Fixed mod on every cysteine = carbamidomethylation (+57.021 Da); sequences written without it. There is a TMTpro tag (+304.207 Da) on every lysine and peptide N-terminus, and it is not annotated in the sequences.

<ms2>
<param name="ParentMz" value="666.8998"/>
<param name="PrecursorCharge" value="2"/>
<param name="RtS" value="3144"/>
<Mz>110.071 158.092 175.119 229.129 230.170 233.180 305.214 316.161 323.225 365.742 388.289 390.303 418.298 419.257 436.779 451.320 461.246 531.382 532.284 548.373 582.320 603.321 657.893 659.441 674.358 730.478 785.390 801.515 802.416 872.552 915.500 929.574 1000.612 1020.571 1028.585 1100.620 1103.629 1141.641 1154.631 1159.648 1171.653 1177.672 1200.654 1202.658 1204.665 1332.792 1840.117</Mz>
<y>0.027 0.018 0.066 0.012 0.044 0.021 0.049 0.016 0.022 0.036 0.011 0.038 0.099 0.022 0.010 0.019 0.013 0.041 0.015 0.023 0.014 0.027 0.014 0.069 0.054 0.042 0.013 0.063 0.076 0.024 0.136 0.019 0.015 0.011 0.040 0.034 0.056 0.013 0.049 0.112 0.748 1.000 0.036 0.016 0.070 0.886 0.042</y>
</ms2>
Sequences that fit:
- LLQAAAGASAR	99%
Chemical formula: C51[13C]7H102N16[15N]2O17 | Monoisotopic mass: 1331.7846 Da | Share of listed intensity explained: 42% | Backbone bonds with an ion: 9 of 10 | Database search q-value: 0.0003 | Precursor neutral mass: 1331.785 Da | Stretches of unproven order: S9-A10
Marked peaks: y1-NH3 (158.092), y1 (175.119), y2-NH3 (229.129), intact tag (305.214), y3-NH3 (316.161), a1 (390.303), b1 (418.298), y5 (461.246), b2 (531.382), y6 (532.284), y7 (603.321), prec-H2O++ (657.893), b3 (659.441), y8 (674.358), b4 (730.478), y9-NH3 (785.390), b5 (801.515), y9 (802.416), b6 (872.552), y10 (915.500), b7 (929.574), b8 (1000.612), prec (1332.792)

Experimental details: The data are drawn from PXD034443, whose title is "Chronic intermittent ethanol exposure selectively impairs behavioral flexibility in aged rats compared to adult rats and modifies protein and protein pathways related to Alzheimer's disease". Sample source (organism): Rattus norvegicus. Conditions of this sample: material: hippocampus; time: young adult (8 weeks old at start); tmt mix: ethanol gavage and water gavage rats; fraction: 15. The protease used was trypsin. Analysis was carried out on Q Exactive HF.